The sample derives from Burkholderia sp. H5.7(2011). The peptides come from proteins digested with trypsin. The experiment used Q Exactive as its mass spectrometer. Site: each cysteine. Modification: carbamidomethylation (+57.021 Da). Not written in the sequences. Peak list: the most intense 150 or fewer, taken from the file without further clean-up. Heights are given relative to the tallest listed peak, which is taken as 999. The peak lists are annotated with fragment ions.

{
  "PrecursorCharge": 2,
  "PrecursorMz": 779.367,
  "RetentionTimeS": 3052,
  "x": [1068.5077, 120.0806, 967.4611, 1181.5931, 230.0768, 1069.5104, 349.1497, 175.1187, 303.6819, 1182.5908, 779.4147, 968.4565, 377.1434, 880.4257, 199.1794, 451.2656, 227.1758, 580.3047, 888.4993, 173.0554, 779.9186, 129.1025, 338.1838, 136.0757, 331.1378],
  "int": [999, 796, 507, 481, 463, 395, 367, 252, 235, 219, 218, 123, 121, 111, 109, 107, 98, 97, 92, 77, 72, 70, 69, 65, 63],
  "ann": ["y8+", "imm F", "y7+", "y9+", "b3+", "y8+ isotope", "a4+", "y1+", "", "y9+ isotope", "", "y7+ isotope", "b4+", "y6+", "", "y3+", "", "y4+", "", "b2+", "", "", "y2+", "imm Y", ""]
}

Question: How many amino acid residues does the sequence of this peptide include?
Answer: The peptide has 13 residues.

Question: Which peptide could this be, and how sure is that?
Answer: DGGFLTSNWELYR (high)

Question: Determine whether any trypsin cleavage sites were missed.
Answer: Missed cleavages: none.

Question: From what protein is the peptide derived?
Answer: Phosphoenolpyruvate carboxylase (ppc, A0AA88Z659, Burkholderia cepacia), residues 662 to 674 (not unique: other genes encoding it, 1).

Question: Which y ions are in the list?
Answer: y1, y2, y3, y4, y6, y7, y8 and y9.